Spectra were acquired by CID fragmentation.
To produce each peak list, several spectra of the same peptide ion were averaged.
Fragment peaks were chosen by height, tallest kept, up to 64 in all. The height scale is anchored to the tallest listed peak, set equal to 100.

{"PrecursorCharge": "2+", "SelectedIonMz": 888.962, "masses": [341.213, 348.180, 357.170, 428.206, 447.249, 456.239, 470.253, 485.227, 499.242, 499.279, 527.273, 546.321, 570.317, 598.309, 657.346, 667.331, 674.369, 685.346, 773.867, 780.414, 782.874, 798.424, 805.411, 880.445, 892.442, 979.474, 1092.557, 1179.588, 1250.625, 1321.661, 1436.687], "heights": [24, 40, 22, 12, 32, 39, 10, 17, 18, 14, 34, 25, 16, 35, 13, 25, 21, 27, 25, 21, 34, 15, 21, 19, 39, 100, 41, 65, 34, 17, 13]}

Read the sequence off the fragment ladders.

Precursor m/z 888.962, charge 2+, neutral mass 1775.909 Da.

Take water plus a proton (19.018) as the start and read the y series from the C-terminus:
y? 348.180: +329.162 = an unresolved gap
y? 447.249: +99.069 = V
y? 546.321: +99.072 = V
y? 674.369: +128.048 = Q
y? 805.411: +131.042 = M
y? 892.442: +87.031 = S
y? 979.474: +87.032 = S
y? 1092.557: +113.083 = L/I
y? 1179.588: +87.031 = S
y? 1250.625: +71.037 = A
y? 1321.661: +71.036 = A
y? 1436.687: +115.026 = D
Subtracting the last y ion from MH+: 340.23 = an unresolved gap

We read the b series from the N-terminus, starting from a proton (1.007):
b? 341.213: +340.206 = an unresolved gap
b? 456.239: +115.026 = D
b? 527.273: +71.034 = A
b? 598.309: +71.036 = A
b? 685.346: +87.037 = S
b? 798.424: +113.078 = L/I

Reading, N- to C-terminus: (340.206 Da)DAASLSSMQVV(329.162 Da) (unresolved stretches are given as masses). L is written for L/I.

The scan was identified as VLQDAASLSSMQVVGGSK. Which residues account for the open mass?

- VLQ: calculated 340.211, observed 340.206
- GGSK: calculated 329.170, observed 329.162
The peptide's calculated mass is 1775.909 Da.

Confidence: very strong
Marked peaks:
  348.180 y4
  447.249 y5
  546.321 y6
  674.369 y7
  805.411 y8
  892.442 y9
  979.474 y10
  1092.557 y11
  1179.588 y12
  1250.625 y13
  1321.661 y14
  1436.687 y15
  782.874 y16(2+)
  341.213 b3
  456.239 b4
  527.273 b5
  598.309 b6
  685.346 b7
  798.424 b8
  657.346 y7-NH3
  773.867 y16-H2O(2+)
  667.331 b7-H2O
  780.414 b8-H2O
  499.279 a5
  570.317 a6
  880.445 p-NH3(2+)
  357.170 int. LQD
  428.206 int. LQDA